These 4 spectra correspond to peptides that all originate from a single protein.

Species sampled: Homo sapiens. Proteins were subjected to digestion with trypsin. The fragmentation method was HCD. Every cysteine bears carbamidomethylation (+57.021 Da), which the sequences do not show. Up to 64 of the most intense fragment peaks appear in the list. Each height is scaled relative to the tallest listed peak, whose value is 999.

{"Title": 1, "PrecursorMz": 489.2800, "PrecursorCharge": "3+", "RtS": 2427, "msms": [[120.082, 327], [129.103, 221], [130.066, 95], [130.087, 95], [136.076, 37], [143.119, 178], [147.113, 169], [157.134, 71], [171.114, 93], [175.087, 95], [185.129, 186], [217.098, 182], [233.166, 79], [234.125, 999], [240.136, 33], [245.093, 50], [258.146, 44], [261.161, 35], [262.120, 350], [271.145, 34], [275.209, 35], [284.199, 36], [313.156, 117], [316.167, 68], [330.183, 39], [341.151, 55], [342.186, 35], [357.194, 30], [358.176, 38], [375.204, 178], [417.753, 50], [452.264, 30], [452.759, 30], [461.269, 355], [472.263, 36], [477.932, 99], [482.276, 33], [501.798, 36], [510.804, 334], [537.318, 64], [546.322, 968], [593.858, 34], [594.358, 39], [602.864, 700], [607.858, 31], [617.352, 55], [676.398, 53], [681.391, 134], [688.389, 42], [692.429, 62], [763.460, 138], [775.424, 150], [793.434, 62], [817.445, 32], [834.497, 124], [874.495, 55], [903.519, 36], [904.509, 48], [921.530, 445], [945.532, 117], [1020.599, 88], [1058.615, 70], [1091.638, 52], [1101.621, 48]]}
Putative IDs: {"NFIAVSAANRFKK": 0.90}
Fragment annotation: y1 147.113 | y2 275.209 | y5 692.429 | y6 763.460 | y7 834.497 | y7^2+ 417.753 | y8 921.530 | y8^2+ 461.269 | y9 1020.599 | y9^2+ 510.804 | y10 1091.638 | y10^2+ 546.322 | y11^2+ 602.864 | y12^2+ 676.398 | b2 262.120 | b3 375.204 | y1-H2O 129.103 | y1-NH3 130.087 | y8-H2O 903.519 | y8-NH3 904.509 | y8-H2O^2+ 452.264 | y8-NH3^2+ 452.759 | y9-H2O^2+ 501.798 | y10-H2O^2+ 537.318 | y11-H2O^2+ 593.858 | b2-NH3 245.093 | b3-H2O 357.194 | b3-NH3 358.176 | a2 234.125 | int(AV-CO) 143.119 | int(IA-CO) 157.134 | int(AV) 171.114 | int(IA) 185.129 | int(FI-CO) 233.166 | int(AVS-H2O) 240.136 | int(AVS) 258.146 | int(FI) 261.161 | int(IAV) 284.199 | F immonium 120.082 | y11-H2O^2+ 13C 594.358

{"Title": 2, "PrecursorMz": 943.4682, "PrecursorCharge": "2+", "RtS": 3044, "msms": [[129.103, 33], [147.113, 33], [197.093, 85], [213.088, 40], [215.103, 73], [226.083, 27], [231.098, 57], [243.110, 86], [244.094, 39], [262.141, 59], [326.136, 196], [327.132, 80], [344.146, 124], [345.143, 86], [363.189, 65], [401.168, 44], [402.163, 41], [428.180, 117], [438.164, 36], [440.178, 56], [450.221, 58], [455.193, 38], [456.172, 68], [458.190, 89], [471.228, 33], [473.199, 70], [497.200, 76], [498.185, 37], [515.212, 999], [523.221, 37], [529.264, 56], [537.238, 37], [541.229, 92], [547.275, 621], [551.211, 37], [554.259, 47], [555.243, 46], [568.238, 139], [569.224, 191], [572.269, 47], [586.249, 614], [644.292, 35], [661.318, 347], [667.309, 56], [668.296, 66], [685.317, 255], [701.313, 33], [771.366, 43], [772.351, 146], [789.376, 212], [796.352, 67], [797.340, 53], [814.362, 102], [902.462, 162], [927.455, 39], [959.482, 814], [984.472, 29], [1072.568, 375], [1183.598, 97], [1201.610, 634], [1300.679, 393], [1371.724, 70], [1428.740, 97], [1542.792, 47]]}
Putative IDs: {"(ac)-ATENGAVELGIQNPSTDK": 0.99}
Fragment annotation: y1 147.113 | y2 262.141 | y3 363.189 | y4 450.221 | y5 547.275 | y6 661.318 | y7 789.376 | y8 902.462 | y9 959.482 | y10 1072.568 | y11 1201.610 | y12 1300.679 | y13 1371.724 | y14 1428.740 | y15 1542.792 | b2 215.103 | b3 344.146 | b4 458.190 | b5 515.212 | b6 586.249 | b7 685.317 | b8 814.362 | b10 984.472 | y1-H2O 129.103 | y5-H2O 529.264 | y6-NH3 644.292 | y7-H2O 771.366 | y7-NH3 772.351 | y11-H2O 1183.598 | b2-H2O 197.093 | b3-H2O 326.136 | b4-H2O 440.178 | b5-H2O 497.200 | b5-NH3 498.185 | b6-H2O 568.238 | b6-NH3 569.224 | b7-H2O 667.309 | b7-NH3 668.296 | b8-H2O 796.352 | b8-NH3 797.340 | int(TE-H2O) 213.088 | int(EN-H2O) 226.083 | int(TE) 231.098 | int(QN) 243.110 | int(EN) 244.094 | int(TEN-H2O) 327.132 | int(TEN) 345.143 | int(PSTD) 401.168 | int(TENG) 402.163

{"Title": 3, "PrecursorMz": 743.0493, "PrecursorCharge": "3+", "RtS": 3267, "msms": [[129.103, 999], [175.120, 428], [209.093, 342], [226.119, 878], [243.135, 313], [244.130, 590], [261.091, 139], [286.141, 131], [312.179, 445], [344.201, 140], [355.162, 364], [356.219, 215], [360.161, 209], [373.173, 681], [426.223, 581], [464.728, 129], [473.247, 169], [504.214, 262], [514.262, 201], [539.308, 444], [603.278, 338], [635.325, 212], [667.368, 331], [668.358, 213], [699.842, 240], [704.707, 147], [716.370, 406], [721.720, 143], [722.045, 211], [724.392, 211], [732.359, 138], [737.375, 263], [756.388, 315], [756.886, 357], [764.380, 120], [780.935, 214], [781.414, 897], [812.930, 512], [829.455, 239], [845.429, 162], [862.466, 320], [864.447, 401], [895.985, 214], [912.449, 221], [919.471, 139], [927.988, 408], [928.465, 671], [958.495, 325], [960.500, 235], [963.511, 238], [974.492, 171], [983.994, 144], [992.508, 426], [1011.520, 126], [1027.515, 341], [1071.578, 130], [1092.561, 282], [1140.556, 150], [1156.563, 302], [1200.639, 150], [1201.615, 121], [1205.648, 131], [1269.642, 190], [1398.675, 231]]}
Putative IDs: {"DKEMVLLEIEVM(ox)NQLNHR": 0.99}
Fragment annotation: y1 175.120 | y2 312.179 | y3 426.223 | y4 539.308 | y5 667.368 | y6 781.414 | y7^2+ 464.728 | y8 1027.515 | y8^2+ 514.262 | y9 1156.563 | y10 1269.642 | y10^2+ 635.325 | y11 1398.675 | y11^2+ 699.842 | y12^2+ 756.388 | y13^2+ 812.930 | y14^2+ 862.466 | y15^2+ 927.988 | y16^2+ 992.508 | y17^3+ 704.707 | b2 244.130 | b3 373.173 | b4 504.214 | b5 603.278 | b6 716.370 | b7 829.455 | b8 958.495 | b9 1071.578 | y6-NH3 764.380 | y7-CH4SO 864.447 | y8-CH4SO 963.511 | y9-CH4SO 1092.561 | y10-CH4SO 1205.648 | y12-CH4SO^2+ 724.392 | y13-CH4SO^2+ 780.935 | y15-CH4SO^2+ 895.985 | y15-NH3^2+ 919.471 | y16-NH3^2+ 983.994 | b2-H2O 226.119 | b3-H2O 355.162 | p-CH4SO^3+ 721.720 | p-NH3^3+ 737.375 | int(LE) 243.135 | int(EM) 261.091 | int(MVL) 344.201 | int(LLE) 356.219 | int(EMV) 360.161 | int(EMVL) 473.247 | y12^2+ 13C 756.886

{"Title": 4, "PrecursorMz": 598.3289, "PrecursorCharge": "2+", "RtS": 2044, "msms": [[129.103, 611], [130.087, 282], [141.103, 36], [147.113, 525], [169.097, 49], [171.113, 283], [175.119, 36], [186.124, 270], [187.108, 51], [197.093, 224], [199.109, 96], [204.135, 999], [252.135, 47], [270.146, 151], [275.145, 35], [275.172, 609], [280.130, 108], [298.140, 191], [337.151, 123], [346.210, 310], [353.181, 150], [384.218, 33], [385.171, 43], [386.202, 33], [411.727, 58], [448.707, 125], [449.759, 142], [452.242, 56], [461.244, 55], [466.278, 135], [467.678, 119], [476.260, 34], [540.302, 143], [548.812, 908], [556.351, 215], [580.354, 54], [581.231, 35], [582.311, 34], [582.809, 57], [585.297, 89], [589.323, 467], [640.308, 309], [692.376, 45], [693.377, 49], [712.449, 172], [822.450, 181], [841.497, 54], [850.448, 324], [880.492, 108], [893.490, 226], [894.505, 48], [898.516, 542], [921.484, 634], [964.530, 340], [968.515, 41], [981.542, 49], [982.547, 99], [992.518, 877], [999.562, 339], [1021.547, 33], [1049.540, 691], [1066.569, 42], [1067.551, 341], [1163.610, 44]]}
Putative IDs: {"(ac)-GPTGERPLAAGK": 0.99}
Fragment annotation: y1 147.113 | y2 204.135 | y3 275.172 | y4 346.210 | y6 556.351 | y7 712.449 | y8 841.497 | y9 898.516 | y9^2+ 449.759 | y10 999.562 | y11^2+ 548.812 | b2 197.093 | b3 298.140 | b6 640.308 | b8 850.448 | b9 921.484 | b9^2+ 461.244 | b10 992.518 | b11 1049.540 | y1-H2O 129.103 | y1-NH3 130.087 | y2-H2O 186.124 | y2-NH3 187.108 | y10-H2O 981.542 | y11-NH3^2+ 540.302 | b3-H2O 280.130 | b4-H2O 337.151 | b9-H2O^2+ 452.242 | a2 169.097 | a3 270.146 | a8 822.450 | a9 893.490 | a10 964.530 | a11 1021.547 | p-H2O^2+ 589.323 | int(PT-CO) 171.113 | int(PT) 199.109 | int(PTGE) 385.171

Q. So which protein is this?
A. Myosin light chain kinase 2, skeletal/cardiac muscle (MYLK2, Q9H1R3).

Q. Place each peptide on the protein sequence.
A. ATENGAVELGIQNPSTDK (2-19), GPTGERPLAAGK (23-34), DKEMVLLEIEVMNQLNHR (323-340), NFIAVSAANRFKK (572-584).

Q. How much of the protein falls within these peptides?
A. 61 of 596 residues covered (10%).